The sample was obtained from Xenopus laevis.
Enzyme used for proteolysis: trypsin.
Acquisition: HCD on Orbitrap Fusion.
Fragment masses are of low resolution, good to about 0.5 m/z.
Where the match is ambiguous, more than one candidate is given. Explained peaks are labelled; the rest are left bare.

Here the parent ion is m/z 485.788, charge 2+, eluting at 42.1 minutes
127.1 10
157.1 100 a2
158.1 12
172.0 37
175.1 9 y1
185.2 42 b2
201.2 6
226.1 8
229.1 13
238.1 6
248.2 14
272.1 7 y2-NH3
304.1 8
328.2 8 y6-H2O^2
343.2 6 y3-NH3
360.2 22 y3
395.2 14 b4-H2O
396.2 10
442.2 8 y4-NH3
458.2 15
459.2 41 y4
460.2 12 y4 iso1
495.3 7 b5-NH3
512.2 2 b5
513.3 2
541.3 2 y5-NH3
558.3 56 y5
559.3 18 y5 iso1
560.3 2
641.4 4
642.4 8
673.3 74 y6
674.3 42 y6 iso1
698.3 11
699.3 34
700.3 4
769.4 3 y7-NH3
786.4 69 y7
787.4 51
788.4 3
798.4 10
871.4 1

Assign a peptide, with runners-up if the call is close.
1) AIIDVVANR (prob. 99%)

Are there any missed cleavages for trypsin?
No site was missed.

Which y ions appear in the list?
y1, y3, y4, y5, y6 and y7.

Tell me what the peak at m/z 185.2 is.
The signal at m/z 185.2 is annotated b2: the first 2 residues (AI), charge 1+.